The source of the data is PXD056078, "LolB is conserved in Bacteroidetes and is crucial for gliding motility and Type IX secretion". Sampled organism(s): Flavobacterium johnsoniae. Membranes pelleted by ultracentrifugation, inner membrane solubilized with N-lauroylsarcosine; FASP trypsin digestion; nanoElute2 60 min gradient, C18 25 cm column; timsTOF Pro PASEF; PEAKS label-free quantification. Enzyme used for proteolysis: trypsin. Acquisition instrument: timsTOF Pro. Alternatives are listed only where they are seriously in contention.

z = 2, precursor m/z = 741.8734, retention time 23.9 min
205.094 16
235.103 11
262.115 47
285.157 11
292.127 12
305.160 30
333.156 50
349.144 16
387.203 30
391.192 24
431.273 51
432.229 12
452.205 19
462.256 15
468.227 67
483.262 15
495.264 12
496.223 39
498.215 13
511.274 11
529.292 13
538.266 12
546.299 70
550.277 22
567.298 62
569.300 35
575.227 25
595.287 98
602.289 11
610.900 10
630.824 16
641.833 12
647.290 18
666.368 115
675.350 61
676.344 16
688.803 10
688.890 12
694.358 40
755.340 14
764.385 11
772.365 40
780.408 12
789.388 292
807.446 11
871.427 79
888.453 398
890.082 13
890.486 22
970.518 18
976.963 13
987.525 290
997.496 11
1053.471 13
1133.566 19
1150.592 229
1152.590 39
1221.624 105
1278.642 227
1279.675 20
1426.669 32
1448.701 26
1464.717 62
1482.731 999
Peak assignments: 431.273 is y3 +QKR, 546.299 is y4 +D, 675.350 is y5 +E, 789.388 is y6 +N, 888.453 is y7 +V, 987.525 is y8 +V, 1150.592 is y9 +Y, 1221.624 is y10 +A, 1278.642 is y11 +G, 205.094 is b2 +GF, 262.115 is b3 +G, 333.156 is b4 +A, 496.223 is b5 +Y, 595.287 is b6 +V, 694.358 is b7 +V, 772.365 is y6-NH3, 871.427 is y7-NH3, 1133.566 is y9-NH3, 630.824 is y11-H2O++, 676.344 is b7-H2O, 305.160 is a4, 468.227 is a5, 1482.731 is prec, 292.127 is internal GAY
First choice: GFGAYVVNEDQKR
Match probability: 99%
Chemical formula: C65H99N19O21; Intensity explained: 79%; From protein: L-aspartate oxidase (SAMN05444388_11231, A0A1M5TTA7); Position in protein: 257-269; Protein's organism: Flavobacterium johnsoniae